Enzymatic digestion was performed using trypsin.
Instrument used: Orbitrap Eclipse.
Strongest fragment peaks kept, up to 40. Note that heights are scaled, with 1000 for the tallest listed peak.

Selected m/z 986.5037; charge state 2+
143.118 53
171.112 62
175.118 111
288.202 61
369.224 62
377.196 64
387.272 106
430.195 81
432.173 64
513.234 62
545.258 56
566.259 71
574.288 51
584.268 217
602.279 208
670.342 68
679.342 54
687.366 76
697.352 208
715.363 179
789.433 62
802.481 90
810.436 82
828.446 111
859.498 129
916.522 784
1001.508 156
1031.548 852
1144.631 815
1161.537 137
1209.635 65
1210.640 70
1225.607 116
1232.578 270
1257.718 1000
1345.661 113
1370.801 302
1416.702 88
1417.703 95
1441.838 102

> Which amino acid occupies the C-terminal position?
That is arginine (R).

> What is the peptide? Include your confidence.
1. VAVNTAAIAC[+57.0215]PDLLADMAR 99%

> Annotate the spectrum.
[(143.12, "a2"), (171.11, "b2"), (175.12, "y1"), (377.20, "y3"), (545.26, "y5-H2O"), (789.43, "y7"), (1001.51, "y9"), (1161.54, "y10"), (1232.58, "y11"), (1345.66, "y12"), (1416.70, "y13"), (1417.70, "y13 isotope")]
Apparently also in the isolation window: GLGSDTAILLDGGGSSAIVLR/2 at m/z 986.54, with y2 288.20, y3 387.27, b5 430.20, b7 602.28, b8 715.36, y8 802.48, b9 828.45, y9 859.50, y10 916.52, y11 1031.55, y12 1144.63, y13 1257.72, y14 1370.80, y15 1441.84